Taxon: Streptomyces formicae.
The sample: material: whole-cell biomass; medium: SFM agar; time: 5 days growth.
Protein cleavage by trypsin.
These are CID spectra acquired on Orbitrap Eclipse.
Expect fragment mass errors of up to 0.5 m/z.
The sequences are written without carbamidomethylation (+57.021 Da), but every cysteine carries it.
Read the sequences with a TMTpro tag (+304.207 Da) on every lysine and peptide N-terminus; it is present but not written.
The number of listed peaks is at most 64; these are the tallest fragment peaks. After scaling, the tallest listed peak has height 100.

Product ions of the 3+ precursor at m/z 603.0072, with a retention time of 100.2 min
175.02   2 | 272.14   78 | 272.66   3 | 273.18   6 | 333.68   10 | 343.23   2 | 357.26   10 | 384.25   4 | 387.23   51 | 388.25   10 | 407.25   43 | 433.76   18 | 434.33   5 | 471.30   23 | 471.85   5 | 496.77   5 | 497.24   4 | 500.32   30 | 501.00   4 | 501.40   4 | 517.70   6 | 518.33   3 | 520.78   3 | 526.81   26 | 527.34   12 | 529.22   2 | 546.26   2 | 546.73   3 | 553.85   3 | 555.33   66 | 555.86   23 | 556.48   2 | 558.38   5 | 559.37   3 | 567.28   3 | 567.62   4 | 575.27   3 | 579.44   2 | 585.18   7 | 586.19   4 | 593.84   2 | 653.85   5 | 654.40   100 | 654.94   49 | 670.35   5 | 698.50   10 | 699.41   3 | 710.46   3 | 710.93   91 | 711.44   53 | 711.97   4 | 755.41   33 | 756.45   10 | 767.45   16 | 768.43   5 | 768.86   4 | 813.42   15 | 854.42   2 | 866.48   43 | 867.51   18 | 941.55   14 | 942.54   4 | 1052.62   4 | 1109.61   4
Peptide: VYEAVWGVVLDPR (99%)
PTMs: only the fixed ones | Calculated mass: 1806.0001 Da | Mass error: -0.2 ppm | Share of listed intensity explained: 66% | Backbone bonds with an ion: 8 of 12 | Protein match: Putative Nudix-like regulator (KY5_5950, A0A291QHD8) | Position in protein: 193-205 | Taxon: Streptomyces formicae | Measured neutral mass: 1806.000 Da
Peak assignments:
272.14 y2
387.23 y3
388.25 y3 isotope
433.76 b5++
471.30 y8++
500.32 y4
520.78 y9++
526.81 b6++
555.33 b7++
567.28 b2
654.40 b9++
698.50 y6
699.41 y6 isotope
710.93 b10++
755.41 y7
756.45 y7 isotope
767.45 b4
866.48 b5
867.51 b5 isotope
941.55 y8
942.54 y8 isotope
1052.62 b6
1109.61 b7